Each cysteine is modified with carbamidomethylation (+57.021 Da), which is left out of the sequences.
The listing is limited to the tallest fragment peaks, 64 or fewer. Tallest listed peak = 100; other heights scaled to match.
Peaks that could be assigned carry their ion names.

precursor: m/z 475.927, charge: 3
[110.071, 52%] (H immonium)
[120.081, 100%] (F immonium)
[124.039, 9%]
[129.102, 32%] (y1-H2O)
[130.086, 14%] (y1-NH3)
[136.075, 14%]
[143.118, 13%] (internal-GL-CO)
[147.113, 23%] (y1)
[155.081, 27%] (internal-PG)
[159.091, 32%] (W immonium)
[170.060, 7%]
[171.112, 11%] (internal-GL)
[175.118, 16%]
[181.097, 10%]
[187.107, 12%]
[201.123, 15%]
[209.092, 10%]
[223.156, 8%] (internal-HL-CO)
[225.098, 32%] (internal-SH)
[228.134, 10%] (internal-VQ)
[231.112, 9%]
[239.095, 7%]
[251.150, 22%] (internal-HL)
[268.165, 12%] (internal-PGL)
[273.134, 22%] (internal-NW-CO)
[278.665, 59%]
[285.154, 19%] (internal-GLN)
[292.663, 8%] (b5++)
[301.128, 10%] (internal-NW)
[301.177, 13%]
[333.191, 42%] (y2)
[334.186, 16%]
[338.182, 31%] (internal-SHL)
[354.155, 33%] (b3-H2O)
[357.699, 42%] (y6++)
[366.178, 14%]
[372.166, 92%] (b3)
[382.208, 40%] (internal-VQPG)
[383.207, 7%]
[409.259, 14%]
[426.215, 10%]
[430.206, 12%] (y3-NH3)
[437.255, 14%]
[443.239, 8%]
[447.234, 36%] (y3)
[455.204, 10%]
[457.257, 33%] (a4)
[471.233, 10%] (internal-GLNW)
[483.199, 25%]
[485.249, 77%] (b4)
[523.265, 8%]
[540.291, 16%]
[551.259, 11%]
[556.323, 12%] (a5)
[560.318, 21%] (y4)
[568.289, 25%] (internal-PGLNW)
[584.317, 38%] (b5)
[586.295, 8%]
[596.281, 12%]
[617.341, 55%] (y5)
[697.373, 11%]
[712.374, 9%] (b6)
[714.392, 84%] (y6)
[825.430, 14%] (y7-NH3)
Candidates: {"FSHLVQPGLNWK": "99%"}
Modifications: none | Share of listed intensity explained: 76% | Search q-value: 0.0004 | Order not fixed by the main ion series: F1-H3

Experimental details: The digest was prepared with trypsin. Measured on Q Exactive (HCD).